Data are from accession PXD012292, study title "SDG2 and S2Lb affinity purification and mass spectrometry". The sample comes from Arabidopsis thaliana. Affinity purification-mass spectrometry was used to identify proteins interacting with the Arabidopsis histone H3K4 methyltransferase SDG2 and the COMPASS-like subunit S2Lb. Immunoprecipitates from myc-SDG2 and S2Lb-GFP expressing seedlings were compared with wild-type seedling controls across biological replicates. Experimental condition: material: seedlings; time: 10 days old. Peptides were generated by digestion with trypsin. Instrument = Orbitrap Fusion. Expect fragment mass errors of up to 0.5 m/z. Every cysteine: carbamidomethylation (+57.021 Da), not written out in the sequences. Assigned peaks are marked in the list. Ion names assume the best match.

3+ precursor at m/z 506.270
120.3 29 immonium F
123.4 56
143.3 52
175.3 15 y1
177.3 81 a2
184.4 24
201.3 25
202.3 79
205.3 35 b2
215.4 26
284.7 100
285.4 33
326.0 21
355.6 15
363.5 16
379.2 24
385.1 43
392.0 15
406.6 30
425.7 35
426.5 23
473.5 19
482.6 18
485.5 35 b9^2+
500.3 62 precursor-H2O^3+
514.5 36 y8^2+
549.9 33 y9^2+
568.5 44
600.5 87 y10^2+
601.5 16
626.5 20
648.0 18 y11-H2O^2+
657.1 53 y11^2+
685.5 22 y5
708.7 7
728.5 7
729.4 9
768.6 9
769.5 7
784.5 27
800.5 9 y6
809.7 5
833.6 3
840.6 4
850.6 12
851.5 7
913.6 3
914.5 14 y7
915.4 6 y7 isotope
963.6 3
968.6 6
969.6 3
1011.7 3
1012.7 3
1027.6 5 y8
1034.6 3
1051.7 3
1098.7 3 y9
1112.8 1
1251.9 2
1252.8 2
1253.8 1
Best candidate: GFLTALNDHLLM[+15.9949]R 0.99
Mods: oxidation on M12
Chemical formula: C67H109N19O19S
Theoretical neutral mass: 1515.7868 Da
Explained intensity: 39%
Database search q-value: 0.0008
Measured neutral mass: 1515.788 Da